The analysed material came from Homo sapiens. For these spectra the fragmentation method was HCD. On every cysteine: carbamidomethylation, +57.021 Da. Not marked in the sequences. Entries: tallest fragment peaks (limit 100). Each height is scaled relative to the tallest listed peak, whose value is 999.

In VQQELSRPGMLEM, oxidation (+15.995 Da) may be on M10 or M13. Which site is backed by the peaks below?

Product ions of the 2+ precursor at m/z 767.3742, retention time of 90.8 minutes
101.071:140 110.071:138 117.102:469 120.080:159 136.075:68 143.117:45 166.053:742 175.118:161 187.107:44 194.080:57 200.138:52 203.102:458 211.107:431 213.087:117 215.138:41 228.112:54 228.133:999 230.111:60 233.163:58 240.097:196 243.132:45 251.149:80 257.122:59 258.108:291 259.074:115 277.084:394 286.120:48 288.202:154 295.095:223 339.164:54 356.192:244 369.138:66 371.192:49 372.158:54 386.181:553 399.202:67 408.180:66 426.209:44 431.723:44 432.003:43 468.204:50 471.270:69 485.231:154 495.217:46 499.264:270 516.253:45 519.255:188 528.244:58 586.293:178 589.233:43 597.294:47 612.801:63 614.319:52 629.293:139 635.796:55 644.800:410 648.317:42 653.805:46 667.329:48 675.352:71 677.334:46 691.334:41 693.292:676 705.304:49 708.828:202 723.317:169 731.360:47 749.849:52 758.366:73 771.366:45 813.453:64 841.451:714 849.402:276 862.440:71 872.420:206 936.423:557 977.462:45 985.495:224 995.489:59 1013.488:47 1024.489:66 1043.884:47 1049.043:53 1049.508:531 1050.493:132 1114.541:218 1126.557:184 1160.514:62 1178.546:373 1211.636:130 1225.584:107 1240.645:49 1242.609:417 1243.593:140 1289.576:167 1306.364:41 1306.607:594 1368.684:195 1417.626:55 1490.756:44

Assigned site M13: VQQELSRPGMLEM(+15.99). A modification at M13 accounts for y1 at 166.053, y2 at 295.095 and b12 at 1368.684, whereas one at M10 does not.

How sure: almost certain, 99%
Fragment matches: {"b2": 228.133, "y1": 166.053, "b7": 841.451, "y6": 693.292, "y11": 1306.607, "y8": 936.423, "y9": 1049.508, "b2-NH3": 211.107, "y11-CH4SO": 1242.609, "y11-H2O²⁺": 644.800, "y2-H2O": 277.084, "y10": 1178.546, "int. QE": 258.108, "y7": 849.402, "b3": 356.192, "y2": 295.095, "y8-CH4SO": 872.420, "y12-H2O²⁺": 708.828, "int. QE-H2O": 240.097, "b12": 1368.684, "b10": 1126.557, "y11-NH3": 1289.576, "b4": 485.231, "imm. Q": 101.071, "y6-CH4SO": 629.293, "parent-H2O²⁺": 758.366, "int. PGML": 399.202, "y3": 408.180, "a7": 813.453, "int. QE-CO": 230.111, "int. QQ": 257.122, "int. PGMLE": 528.244, "y12-NH3": 1417.626, "b3-NH3": 339.164, "a2": 200.138, "b4-NH3": 468.204, "int. QEL": 371.192, "int. PGM": 286.120, "b6-H2O": 667.329, "y11²⁺": 653.805, "int. EL": 243.132, "y9-H2O²⁺": 516.253, "int. EL-CO": 215.138}